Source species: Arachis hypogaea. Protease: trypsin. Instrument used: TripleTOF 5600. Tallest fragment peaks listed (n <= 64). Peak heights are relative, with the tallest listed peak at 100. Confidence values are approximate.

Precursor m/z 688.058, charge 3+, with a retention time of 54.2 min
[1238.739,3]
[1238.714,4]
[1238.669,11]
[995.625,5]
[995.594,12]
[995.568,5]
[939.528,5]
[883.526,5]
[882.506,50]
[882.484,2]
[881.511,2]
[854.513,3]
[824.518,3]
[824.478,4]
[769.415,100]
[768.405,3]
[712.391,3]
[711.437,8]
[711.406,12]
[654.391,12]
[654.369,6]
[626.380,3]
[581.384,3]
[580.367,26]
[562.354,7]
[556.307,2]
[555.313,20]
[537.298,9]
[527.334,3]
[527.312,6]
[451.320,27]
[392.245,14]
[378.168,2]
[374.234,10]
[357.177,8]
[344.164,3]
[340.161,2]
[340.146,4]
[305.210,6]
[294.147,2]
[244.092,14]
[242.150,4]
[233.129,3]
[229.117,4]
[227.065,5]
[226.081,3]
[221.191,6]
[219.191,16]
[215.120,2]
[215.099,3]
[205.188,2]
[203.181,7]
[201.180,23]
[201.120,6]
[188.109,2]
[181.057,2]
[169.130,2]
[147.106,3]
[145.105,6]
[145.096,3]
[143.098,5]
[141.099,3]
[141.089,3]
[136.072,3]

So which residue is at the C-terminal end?
Lysine, K.

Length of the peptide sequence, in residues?
Its length is 12 residues.

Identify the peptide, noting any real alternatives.
(+304.21)-SYVDLLQDLMEK(+304.21)
Confidence: confident
Other contenders: n/a

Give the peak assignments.
242.15 [internal LQ] | 244.09 [internal QD] | 357.18 [internal LQD] | 378.17 [internal YVD] | 392.25 [b1] | 451.32 [y1] | 527.31 [a2] | 537.30 [b2-H2O] | 555.31 [b2] | 562.35 [y2-H2O] | 580.37 [y2] | 626.38 [a3] | 654.37 [b3] | 711.41 [y3] | 769.42 [b4] | 824.48 [y4] | 882.48 [b5] | 939.53 [y5] | 995.57 [b6] | 1238.67 [b8]

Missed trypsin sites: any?
Missed sites: 0.